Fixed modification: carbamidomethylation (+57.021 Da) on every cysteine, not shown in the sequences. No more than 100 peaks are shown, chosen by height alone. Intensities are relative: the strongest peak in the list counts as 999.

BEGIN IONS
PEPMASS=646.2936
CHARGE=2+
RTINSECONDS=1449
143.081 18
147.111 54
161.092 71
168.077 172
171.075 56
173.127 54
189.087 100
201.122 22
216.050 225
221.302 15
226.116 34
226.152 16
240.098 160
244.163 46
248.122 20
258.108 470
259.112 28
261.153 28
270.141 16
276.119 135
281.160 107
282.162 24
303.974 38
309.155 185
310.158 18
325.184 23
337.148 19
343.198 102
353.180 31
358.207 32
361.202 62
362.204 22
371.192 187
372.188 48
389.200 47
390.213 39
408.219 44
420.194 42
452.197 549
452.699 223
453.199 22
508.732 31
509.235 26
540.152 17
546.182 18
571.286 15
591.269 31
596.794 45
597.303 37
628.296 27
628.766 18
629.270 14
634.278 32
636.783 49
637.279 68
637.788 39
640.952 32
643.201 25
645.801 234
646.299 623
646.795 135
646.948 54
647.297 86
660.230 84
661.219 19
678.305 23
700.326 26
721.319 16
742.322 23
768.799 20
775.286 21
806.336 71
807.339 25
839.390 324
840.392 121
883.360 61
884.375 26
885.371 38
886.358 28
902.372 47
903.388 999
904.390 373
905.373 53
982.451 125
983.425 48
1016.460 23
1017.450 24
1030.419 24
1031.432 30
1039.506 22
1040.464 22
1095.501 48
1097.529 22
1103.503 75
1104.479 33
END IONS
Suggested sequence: TSSLPGDM(+15.99)ENPK (near certain)
Modified residues: oxidation on M8 | Theoretical neutral mass: 1290.5762 Da | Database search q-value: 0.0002 | Protein: DNA fragmentation factor subunit alpha (DFFA, Q0VC37) | Protein positions: 311-322 | Species: Bos taurus | Residues whose order the peaks leave open: T1-S2, G6-D7, M8-E9
Fragment ions:
m/z 147.11: y(1)
m/z 244.16: y(2)
m/z 358.21: y(3)
m/z 634.28: y(5)
m/z 806.34: y(7)
m/z 903.39: y(8)
m/z 452.20: y(8)²⁺
m/z 1016.46: y(9)
m/z 508.73: y(9)²⁺
m/z 1103.50: y(10)
m/z 189.09: b(2)
m/z 276.12: b(3)
m/z 389.20: b(4)
m/z 839.39: y(8)-CH4SO
m/z 885.37: y(8)-H2O
m/z 886.36: y(8)-NH3
m/z 420.19: y(8)-CH4SO²⁺
m/z 1039.51: y(10)-CH4SO
m/z 171.08: b(2)-H2O
m/z 258.11: b(3)-H2O
m/z 371.19: b(4)-H2O
m/z 1030.42: b(10)-H2O
m/z 161.09: a(2)
m/z 248.12: a(3)
m/z 637.28: precursor-H2O²⁺
m/z 173.13: internal SL-CO
m/z 201.12: internal SL
m/z 546.18: internal PGDM(+15.99)E
m/z 660.23: internal PGDM(+15.99)EN
m/z 259.11: b(3)-H2O M+1
m/z 452.70: y(8)²⁺ M+1
m/z 453.20: y(8)²⁺ M+2
m/z 509.24: y(9)²⁺ M+1
m/z 807.34: y(7) M+1
m/z 840.39: y(8)-CH4SO M+1
m/z 904.39: y(8) M+1

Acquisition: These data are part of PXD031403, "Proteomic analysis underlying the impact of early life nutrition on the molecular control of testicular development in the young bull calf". The sample analysed here came from Bos taurus. Sample conditions: material: testes parenchyma. Enzyme used for proteolysis: trypsin. Data were collected with HCD fragmentation on Q Exactive.